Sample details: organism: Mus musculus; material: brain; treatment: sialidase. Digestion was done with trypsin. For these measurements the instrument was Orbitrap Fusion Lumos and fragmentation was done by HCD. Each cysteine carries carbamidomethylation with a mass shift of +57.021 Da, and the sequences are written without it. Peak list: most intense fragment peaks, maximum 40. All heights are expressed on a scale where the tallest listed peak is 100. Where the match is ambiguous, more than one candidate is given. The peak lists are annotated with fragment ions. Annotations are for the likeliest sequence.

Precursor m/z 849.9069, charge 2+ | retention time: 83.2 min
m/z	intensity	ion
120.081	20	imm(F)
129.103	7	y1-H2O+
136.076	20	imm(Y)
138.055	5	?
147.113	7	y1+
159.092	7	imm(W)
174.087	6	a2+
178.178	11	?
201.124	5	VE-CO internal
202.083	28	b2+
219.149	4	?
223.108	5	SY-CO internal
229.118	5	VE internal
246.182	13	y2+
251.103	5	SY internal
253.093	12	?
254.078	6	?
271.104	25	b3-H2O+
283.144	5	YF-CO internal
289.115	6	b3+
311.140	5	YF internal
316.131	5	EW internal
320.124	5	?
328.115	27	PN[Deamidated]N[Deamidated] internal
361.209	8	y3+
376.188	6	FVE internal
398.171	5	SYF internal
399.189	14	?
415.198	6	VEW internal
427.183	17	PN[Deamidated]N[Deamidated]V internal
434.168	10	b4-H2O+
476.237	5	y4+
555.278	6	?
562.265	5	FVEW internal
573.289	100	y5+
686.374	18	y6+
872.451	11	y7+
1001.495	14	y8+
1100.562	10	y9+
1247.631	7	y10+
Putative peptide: NSSYFVEWIPN[Deamidated]N[Deamidated]VK
ID confidence: 99%
PTMs: deamidation on N11 and deamidation on N12
Elemental formula: C79H111N17O25
Monoisotopic mass: 1697.7937 Da
Precursor error: +3.3 ppm
Share of listed intensity explained: 87%
Bonds covered: 12 of 13
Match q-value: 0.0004
Observed mass: 1697.799 Da
Order not shown by the fragments: N1-S2